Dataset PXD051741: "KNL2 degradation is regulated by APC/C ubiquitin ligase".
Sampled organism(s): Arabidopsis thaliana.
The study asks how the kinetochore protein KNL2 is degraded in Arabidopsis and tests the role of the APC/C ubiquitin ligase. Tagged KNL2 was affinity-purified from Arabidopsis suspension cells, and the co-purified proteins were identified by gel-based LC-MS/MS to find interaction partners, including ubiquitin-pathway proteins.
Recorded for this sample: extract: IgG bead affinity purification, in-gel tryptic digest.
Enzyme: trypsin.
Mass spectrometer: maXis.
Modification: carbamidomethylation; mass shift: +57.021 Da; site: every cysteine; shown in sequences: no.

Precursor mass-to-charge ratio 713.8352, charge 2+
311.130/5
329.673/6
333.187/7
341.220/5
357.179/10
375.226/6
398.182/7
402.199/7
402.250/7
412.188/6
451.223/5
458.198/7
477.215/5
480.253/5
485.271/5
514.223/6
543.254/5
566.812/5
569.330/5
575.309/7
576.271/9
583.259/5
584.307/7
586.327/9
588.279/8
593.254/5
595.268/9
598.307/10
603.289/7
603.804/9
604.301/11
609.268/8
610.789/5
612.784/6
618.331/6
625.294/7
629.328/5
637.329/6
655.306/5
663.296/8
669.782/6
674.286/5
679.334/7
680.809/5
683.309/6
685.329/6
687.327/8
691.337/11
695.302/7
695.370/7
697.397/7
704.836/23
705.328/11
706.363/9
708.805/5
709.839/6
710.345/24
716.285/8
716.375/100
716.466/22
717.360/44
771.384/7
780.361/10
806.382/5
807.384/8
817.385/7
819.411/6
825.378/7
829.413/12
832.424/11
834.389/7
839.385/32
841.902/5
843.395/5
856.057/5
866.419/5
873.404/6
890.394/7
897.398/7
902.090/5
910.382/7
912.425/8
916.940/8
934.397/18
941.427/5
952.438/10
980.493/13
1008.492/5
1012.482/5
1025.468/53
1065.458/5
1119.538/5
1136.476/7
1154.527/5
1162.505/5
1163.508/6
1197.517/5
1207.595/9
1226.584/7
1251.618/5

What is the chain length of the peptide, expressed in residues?
12 amino acid residues.

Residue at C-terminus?
R (arginine).

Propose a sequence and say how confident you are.
  TTAQWEETFGTR (prob. 99%)

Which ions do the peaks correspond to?
y3 = 333.187, b4 = 402.199, y4 = 480.253, b5 = 588.279, y10++ = 612.784, p-H2O++ = 704.836, p-NH3++ = 705.328, y6 = 710.345, y7 = 839.385, y8 = 1025.468